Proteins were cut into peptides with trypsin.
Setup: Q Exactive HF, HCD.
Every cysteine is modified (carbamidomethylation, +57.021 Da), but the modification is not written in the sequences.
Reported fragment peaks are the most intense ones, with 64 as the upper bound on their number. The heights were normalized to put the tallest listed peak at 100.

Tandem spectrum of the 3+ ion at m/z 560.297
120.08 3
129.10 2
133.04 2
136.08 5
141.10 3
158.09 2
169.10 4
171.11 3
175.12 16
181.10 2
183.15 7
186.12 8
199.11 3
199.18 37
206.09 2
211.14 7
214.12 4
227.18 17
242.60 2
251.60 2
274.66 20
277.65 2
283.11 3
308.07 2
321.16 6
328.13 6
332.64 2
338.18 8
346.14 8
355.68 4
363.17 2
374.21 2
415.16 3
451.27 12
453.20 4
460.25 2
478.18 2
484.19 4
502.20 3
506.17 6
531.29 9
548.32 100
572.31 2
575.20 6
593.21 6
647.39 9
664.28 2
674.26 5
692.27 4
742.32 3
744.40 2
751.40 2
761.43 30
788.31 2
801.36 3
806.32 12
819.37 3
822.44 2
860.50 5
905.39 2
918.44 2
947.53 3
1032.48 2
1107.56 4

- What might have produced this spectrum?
  - ILPTM(+15.99)CSVNVPLYR, probability 99%

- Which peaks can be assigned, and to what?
  immonium C(cam) = 133.04, immonium Y = 136.08, y(1)-17 = 158.09, internal PT-28 = 171.11, y(1) = 175.12, internal PT-18 = 181.10, internal LP-28 = 183.15, internal VN-28 = 186.12, internal PT = 199.11, a(2) = 199.18, internal LP = 211.14, internal VN = 214.12, b(2) = 227.18, y(4)^2 = 274.66, internal M(+15.99)C = 308.07, y(2)-17 = 321.16, internal PTM(+15.99)-18 = 328.13, y(2) = 338.18, internal PTM(+15.99) = 346.14, internal PLY = 374.21, y(3) = 451.27, internal PTM(+15.99)C = 506.17, y(4)-17 = 531.29, y(4) = 548.32, b(5) = 572.31, internal PTM(+15.99)CS = 593.21, y(5) = 647.39, internal PTM(+15.99)CSV = 692.27, y(6)-17 = 744.40, y(6) = 761.43, b(7)-18 = 801.36, b(7) = 819.37, y(7) = 860.50, b(8) = 918.44, y(8) = 947.53, b(9) = 1032.48, y(9) = 1107.56